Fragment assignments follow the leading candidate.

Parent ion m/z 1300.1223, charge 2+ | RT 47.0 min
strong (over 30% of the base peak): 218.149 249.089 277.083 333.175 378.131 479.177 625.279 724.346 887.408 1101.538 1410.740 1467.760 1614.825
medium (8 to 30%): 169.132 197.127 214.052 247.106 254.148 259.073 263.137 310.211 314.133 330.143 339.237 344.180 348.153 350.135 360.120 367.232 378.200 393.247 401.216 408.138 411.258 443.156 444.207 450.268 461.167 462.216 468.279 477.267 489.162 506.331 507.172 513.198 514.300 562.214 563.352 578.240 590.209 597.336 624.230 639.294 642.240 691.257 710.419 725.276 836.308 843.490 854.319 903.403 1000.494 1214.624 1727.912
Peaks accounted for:
218.149  y2 +AK
333.175  y3 +D
462.216  y4 +E
625.279  y5 +Y
724.346  y6 +V
887.408  y7 +Y
1000.494  y8 +I
1101.538  y9 +T
1214.624  y10 +I
1410.740  y12 +PV
1467.760  y13 +G
1614.825  y14 +F
1727.912  y15 +L
513.198  b4
642.240  b5 +E
444.207  y4-H2O
247.106  b2-H2O
348.153  b3-H2O
578.240  b5-CH4SO
624.230  b5-H2O
725.276  b6-H2O
854.319  b7-H2O
169.132  int(PV-CO)
197.127  int(PV)
249.089  int(TM[Oxidation])
254.148  int(GPV)
259.073  int(M[Oxidation]E-H2O)
263.137  int(YV)
277.083  int(M[Oxidation]E)
310.211  int(PVI)
344.180  int(TEL)
350.135  int(TTM[Oxidation])
360.120  int(TM[Oxidation]E-H2O)
367.232  int(GPVI)
378.131  int(TM[Oxidation]E)
378.200  int(TIY)
401.216  int(FGPV)
408.138  int(YED)
411.258  int(PVIT)
477.267  int(TIYV)
479.177  int(TTM[Oxidation]E)
507.172  int(M[Oxidation]ETE)
Plausible peptides: {"YTTM[Oxidation]ETELFGPVITIYVYEDAK": "99%"}
Calculated monoisotopic mass: 2598.2451 Da
Precursor mass error: -5.8 ppm
Bonds covered: 15 of 21
From protein: L-glutamate gamma-semialdehyde dehydrogenase (Fjoh_1753, A5FJ30)
Position in protein: 419-440
Organism: Flavobacterium johnsoniae
Measured neutral mass: 2598.230 Da

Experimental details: In terms of species, the sample is from Flavobacterium johnsoniae UW101. Recorded for this sample: strain: UW101; material: soluble fraction; extract: SDS-PAGE gel bands, trypsin digest. enzyme=trypsin. MS used: Orbitrap Fusion Lumos.